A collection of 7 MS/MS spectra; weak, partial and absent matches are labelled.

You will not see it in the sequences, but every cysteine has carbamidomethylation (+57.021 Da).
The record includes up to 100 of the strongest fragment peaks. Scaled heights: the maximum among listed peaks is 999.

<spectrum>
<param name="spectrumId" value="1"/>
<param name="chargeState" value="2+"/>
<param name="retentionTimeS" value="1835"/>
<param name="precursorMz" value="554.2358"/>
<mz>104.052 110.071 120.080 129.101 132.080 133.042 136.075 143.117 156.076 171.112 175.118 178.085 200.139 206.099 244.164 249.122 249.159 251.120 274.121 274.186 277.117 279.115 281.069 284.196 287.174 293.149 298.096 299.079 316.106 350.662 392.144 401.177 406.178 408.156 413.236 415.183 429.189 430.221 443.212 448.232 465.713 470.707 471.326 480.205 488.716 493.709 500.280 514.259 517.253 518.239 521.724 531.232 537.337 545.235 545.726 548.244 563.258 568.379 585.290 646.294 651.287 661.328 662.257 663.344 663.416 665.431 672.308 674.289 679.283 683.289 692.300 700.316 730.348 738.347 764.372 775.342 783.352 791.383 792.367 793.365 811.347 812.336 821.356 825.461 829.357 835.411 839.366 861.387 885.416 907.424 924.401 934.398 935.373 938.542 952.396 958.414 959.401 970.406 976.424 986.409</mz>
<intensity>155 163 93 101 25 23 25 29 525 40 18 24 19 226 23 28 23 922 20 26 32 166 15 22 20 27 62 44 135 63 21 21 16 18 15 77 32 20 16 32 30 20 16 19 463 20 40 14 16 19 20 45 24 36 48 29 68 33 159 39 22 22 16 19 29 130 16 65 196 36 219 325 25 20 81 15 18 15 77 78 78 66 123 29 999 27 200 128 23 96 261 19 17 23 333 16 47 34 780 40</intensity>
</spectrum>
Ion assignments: 156.076 y_1 | 316.106 y_2 | 429.189 y_3 | 585.290 y_4 | 293.149 y_4++ | 700.316 y_5 | 350.662 y_5++ | 829.357 y_6 | 415.183 y_6++ | 976.424 y_7 | 488.716 y_7++ | 279.115 b_2 | 408.156 b_3 | 679.283 b_5 | 792.367 b_6 | 952.396 b_7 | 298.096 y_2-H2O | 683.289 y_5-NH3 | 811.347 y_6-H2O | 812.336 y_6-NH3 | 406.178 y_6-H2O++ | 958.414 y_7-H2O | 959.401 y_7-NH3 | 480.205 y_7-NH3++ | 662.257 b_5-NH3 | 775.342 b_6-NH3 | 935.373 b_7-NH3 | 251.120 a_2 | 651.287 a_5 | 764.372 a_6 | 924.401 a_7 | 545.235 parent-H2O++ | 545.726 parent-NH3++ | 249.122 FE-CO internal | 274.121 LC internal | 277.117 FE internal | 392.144 FED internal | 401.177 EDR internal | 430.221 RLC internal | 514.259 EDRL internal | 548.244 FEDR internal | 104.052 imm M | 110.071 imm H | 120.080 imm F | 133.042 imm C(cam) | 793.365 b_6 iso1
Top hit: MFEDRLCH
Posterior probability: 0.99

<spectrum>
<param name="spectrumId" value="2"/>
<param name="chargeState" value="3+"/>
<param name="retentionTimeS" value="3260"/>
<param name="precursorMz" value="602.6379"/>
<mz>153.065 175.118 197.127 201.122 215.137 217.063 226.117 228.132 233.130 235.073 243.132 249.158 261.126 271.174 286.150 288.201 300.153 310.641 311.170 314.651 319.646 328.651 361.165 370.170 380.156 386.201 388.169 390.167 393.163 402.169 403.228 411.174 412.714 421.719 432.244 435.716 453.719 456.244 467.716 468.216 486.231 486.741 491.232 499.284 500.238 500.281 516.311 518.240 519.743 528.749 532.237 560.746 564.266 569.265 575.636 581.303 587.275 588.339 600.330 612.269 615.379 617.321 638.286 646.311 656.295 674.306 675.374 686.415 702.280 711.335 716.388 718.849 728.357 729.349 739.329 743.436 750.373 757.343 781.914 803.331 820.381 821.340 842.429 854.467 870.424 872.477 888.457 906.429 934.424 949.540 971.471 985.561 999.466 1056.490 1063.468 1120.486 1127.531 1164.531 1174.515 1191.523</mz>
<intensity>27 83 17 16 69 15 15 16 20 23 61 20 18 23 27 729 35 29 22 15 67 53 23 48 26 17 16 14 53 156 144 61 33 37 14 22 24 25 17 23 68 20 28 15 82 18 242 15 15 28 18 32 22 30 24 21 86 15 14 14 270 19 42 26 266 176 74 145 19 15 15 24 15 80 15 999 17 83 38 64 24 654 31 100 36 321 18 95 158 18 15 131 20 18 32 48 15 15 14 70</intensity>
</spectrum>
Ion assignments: 175.118 y_1 | 288.201 y_2 | 403.228 y_3 | 516.311 y_4 | 615.379 y_5 | 686.415 y_6 | 743.436 y_7 | 872.477 y_8 | 985.561 y_9 | 286.150 b_2 | 486.231 b_4 | 587.275 b_5 | 674.306 b_6 | 821.340 b_7 | 411.174 b_7++ | 934.424 b_8 | 467.716 b_8++ | 1063.468 b_9 | 532.237 b_9++ | 1120.486 b_10 | 560.746 b_10++ | 1191.523 b_11 | 271.174 y_2-NH3 | 386.201 y_3-NH3 | 499.284 y_4-NH3 | 854.467 y_8-H2O | 468.216 b_4-H2O | 569.265 b_5-H2O | 656.295 b_6-H2O | 328.651 b_6-H2O++ | 757.343 b_7-CH4SO | 803.331 b_7-H2O | 402.169 b_7-H2O++ | 870.424 b_8-CH4SO | 999.466 b_9-CH4SO | 1056.490 b_10-CH4SO | 1127.531 b_11-CH4SO | 646.311 a_6 | 906.429 a_8 | 581.303 parent-CH4SO+++ | 215.137 LE-CO internal | 217.063 SM[Oxidation]-H2O internal | 228.132 GAV internal | 233.130 M[Oxidation]L-CO internal | 235.073 SM[Oxidation] internal | 243.132 LE internal | 261.126 M[Oxidation]L internal | 300.153 LEG internal | 390.167 M[Oxidation]LE internal
Top hit: ERAETSM[Oxidation]LEGAVLDIR
Posterior probability: 0.75

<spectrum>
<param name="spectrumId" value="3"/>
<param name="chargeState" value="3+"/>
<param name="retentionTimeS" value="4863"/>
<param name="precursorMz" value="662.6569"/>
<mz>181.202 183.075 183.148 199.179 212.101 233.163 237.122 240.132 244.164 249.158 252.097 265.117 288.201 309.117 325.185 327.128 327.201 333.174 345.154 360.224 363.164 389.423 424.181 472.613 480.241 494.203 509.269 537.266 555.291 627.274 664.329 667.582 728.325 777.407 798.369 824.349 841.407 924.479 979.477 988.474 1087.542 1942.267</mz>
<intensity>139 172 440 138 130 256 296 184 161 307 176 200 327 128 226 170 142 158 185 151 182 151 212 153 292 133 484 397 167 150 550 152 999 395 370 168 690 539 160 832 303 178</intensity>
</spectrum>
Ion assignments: 333.174 y_3 | 480.241 y_4 | 627.274 y_5 | 728.325 y_6 | 841.407 y_7 | 988.474 y_8 | 1087.542 y_9 | 183.075 b_2 | 327.128 b_4 | 424.181 b_5 | 537.266 b_6 | 798.369 b_8 | 664.329 y_6-CH4SO | 777.407 y_7-CH4SO | 924.479 y_8-CH4SO | 252.097 b_3-H2O | 309.117 b_4-H2O | 509.269 a_6 | 325.185 PIN internal | 345.154 NFT-H2O internal | 360.224 VFL internal | 363.164 NFT internal
Top hit: [Glu->pyro-Glu]-EASGPINFTVFLTM[Oxidation]FGEK
Posterior probability: 0.75

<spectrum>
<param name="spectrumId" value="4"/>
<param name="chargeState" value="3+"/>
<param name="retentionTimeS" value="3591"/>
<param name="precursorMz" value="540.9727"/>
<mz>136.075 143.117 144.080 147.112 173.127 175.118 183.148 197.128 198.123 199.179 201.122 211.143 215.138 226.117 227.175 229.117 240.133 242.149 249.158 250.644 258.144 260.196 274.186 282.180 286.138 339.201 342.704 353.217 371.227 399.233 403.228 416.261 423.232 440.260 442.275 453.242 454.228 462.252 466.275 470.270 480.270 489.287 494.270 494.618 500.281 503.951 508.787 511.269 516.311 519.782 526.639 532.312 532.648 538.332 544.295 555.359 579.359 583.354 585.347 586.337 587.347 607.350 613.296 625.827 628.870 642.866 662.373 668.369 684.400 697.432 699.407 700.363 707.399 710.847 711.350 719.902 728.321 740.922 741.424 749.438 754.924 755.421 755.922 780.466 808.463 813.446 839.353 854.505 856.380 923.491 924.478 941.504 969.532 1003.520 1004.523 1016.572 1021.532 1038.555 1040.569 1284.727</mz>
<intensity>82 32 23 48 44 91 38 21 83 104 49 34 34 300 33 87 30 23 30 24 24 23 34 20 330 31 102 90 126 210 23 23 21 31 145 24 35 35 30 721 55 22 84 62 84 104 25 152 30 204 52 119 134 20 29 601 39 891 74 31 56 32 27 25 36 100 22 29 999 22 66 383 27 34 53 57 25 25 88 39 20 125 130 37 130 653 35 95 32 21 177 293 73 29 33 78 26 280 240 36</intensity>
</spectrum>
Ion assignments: 147.112 y_1 | 260.196 y_2 | 813.446 y_6 | 941.504 y_7 | 1038.555 y_8 | 519.782 y_8++ | 399.233 b_3 | 470.270 b_4 | 583.354 b_5 | 808.463 b_7 | 923.491 y_7-H2O | 924.478 y_7-NH3 | 462.252 y_7-H2O++ | 1021.532 y_8-NH3 | 511.269 y_8-NH3++ | 453.242 b_4-NH3 | 442.275 a_4 | 555.359 a_5 | 780.466 a_7 | 282.180 AIP internal | 339.201 IPQ internal | 136.075 imm Y
Top hit: RIEAIPQFDKYLK
Posterior probability: 0.75

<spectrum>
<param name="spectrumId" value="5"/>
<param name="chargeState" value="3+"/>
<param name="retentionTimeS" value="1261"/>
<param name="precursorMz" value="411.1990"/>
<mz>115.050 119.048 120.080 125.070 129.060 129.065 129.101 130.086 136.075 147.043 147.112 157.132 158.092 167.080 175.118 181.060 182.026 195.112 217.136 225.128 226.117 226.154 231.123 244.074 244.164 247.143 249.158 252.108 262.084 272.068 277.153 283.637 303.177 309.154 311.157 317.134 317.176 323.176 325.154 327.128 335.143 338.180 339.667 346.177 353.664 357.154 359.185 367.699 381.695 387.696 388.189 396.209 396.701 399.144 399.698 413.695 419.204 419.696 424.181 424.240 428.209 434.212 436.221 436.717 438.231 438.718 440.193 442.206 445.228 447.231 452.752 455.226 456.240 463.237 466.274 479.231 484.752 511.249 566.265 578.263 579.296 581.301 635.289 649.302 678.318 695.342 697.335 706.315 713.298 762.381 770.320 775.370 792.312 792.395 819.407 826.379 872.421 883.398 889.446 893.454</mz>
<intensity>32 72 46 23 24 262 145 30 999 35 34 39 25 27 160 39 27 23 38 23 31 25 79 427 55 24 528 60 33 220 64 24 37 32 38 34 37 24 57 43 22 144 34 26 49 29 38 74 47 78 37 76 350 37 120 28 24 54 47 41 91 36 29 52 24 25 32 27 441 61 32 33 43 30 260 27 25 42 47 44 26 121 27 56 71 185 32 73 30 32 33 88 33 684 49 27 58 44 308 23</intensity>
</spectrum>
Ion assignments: 175.118 y_1 | 338.180 y_2 | 466.274 y_3 | 581.301 y_4 | 695.342 y_5 | 792.395 y_6 | 396.701 y_6++ | 889.446 y_7 | 445.228 y_7++ | 440.193 b_4 | 158.092 y_1-NH3 | 225.128 y_3-NH3++ | 678.318 y_5-NH3 | 775.370 y_6-NH3 | 387.696 y_6-H2O++ | 388.189 y_6-NH3++ | 872.421 y_7-NH3 | 436.221 y_7-H2O++ | 436.717 y_7-NH3++ | 195.112 PP internal | 244.074 T[Dehydrated]C internal | 309.154 PPN internal | 327.128 PND internal | 424.181 PPND internal | 455.226 PNDK internal | 136.075 imm Y
Top hit: VT[Dehydrated]CPPNDKYR
Posterior probability: 0.90

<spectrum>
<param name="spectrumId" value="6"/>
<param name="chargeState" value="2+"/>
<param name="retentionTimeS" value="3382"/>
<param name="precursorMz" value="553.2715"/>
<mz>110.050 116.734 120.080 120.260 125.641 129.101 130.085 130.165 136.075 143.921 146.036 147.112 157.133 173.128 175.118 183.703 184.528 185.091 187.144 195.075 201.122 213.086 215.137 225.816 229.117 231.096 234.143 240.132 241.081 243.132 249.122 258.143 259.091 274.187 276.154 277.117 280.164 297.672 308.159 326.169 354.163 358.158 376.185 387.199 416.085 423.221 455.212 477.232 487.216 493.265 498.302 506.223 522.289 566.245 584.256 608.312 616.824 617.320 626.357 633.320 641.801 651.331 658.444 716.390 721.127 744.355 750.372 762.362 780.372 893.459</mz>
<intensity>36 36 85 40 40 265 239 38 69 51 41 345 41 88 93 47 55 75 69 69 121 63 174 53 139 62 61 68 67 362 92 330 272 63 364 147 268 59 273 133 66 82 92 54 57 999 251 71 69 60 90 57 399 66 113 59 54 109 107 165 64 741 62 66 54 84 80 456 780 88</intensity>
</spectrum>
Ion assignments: 147.112 y_1 | 276.154 y_2 | 423.221 y_3 | 522.289 y_4 | 651.331 y_5 | 780.372 y_6 | 893.459 y_7 | 213.086 b_2 | 326.169 b_3 | 455.212 b_4 | 584.256 b_5 | 129.101 y_1-H2O | 130.085 y_1-NH3 | 258.143 y_2-H2O | 633.320 y_5-H2O | 762.362 y_6-H2O | 195.075 b_2-H2O | 308.159 b_3-H2O | 566.245 b_5-H2O | 185.091 a_2 | 187.144 TL-CO internal | 201.122 EV-CO internal | 215.137 TL internal | 229.117 EV internal | 231.096 EE-CO internal | 241.081 EE-H2O internal | 243.132 LE internal | 249.122 FE-CO internal | 259.091 EE internal | 277.117 FE internal | 358.158 EEV internal | 376.185 EVF internal | 120.080 imm F
Top hit: [Glu->pyro-Glu]-ETLEEVFEK
Posterior probability: 0.75

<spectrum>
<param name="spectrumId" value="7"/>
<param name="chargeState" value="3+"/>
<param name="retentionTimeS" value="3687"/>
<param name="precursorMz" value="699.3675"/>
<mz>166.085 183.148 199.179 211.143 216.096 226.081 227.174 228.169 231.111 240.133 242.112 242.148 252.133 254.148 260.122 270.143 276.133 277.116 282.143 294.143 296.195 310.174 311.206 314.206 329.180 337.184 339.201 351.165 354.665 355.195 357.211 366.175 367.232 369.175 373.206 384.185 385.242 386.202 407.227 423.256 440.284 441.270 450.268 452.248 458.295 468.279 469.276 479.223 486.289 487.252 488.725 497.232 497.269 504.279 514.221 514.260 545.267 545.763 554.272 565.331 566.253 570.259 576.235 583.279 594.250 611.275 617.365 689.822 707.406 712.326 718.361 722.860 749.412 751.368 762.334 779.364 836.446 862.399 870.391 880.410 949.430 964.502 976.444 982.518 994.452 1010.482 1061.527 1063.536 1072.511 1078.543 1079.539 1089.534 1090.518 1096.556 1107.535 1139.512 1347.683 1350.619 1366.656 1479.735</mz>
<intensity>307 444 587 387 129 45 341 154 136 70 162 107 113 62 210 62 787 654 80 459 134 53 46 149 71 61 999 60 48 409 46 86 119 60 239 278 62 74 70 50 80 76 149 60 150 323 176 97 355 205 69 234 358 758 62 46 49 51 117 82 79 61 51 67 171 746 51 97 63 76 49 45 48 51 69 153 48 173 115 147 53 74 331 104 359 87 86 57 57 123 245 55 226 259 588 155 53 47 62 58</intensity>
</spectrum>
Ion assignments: 166.085 y_1 | 294.143 y_2 | 407.227 y_3 | 504.279 y_4 | 617.365 y_5 | 227.174 b_2 | 314.206 b_3 | 385.242 b_4 | 486.289 b_5 | 982.518 b_10 | 1096.556 b_11 | 1479.735 b_15 | 276.133 y_2-H2O | 277.116 y_2-NH3 | 487.252 y_4-NH3 | 296.195 b_3-H2O | 367.232 b_4-H2O | 468.279 b_5-H2O | 565.331 b_6-H2O | 749.412 b_8-H2O | 836.446 b_9-H2O | 964.502 b_10-H2O | 1078.543 b_11-H2O | 1079.539 b_11-NH3 | 1347.683 b_14-H2O | 199.179 a_2 | 458.295 a_5 | 242.112 SAT-H2O internal | 252.133 ATP-H2O internal | 260.122 SAT internal | 270.143 ATP internal | 282.143 PPS internal | 329.180 TNI internal | 339.201 PLQ internal | 369.175 PPSS internal | 373.206 LSAT internal | 384.185 NPAT internal | 497.232 PPSSQ internal | 497.269 PATNI internal | 514.221 PSSQN internal | 611.275 PPSSQN internal
Top hit: LLSATPPSSQNPATNIPLQF
Posterior probability: 0.99

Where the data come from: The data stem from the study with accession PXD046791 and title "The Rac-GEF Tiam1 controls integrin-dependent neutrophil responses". The sample originates from Mus musculus. Sample details: material: neutrophils; treatment: fMLP; bait GST-Rac1-G15A; extract: GST-Rac1-G15A pull-down, high-pH reversed-phase fractions. The protease here was trypsin. Peptides were fragmented with HCD and the spectra were recorded on Orbitrap Fusion Lumos.